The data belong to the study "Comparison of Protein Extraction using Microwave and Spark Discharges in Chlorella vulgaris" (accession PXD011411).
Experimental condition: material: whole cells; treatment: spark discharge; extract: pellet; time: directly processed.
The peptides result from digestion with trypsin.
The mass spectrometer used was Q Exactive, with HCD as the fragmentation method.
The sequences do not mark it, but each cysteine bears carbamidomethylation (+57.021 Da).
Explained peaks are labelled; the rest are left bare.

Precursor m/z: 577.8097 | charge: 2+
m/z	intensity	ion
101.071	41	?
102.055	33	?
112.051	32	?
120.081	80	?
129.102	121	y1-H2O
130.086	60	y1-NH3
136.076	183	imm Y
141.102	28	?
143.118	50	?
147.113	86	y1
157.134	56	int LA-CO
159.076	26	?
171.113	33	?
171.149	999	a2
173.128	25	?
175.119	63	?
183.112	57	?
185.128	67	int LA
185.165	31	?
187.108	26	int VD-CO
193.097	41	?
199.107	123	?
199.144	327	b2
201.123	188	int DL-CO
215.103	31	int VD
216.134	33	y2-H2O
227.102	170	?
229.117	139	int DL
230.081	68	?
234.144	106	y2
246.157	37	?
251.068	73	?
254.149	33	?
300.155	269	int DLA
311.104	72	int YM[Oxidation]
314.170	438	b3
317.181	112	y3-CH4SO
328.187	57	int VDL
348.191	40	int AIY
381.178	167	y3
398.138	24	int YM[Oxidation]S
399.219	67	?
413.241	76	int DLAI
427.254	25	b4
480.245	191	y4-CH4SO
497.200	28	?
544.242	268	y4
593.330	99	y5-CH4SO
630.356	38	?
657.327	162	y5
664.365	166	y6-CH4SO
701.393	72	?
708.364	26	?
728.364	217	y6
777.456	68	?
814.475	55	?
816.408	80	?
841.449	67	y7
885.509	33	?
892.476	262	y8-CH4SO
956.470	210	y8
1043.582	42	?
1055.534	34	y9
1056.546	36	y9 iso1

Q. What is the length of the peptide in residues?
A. The peptide is 10 residues long.

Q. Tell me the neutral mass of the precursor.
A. 1153.605 Da, where the mass equals 2 times (m/z − 1.00728).

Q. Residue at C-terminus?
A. Residue: lysine (K).

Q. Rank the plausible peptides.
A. VVDLAIYM[Oxidation]SK, high, 99%

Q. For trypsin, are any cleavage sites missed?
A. None were missed.

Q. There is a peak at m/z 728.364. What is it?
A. Ion: y6. m/z: 728.364. Corresponds to the last 6 residues (AIYMSK), charge 1+.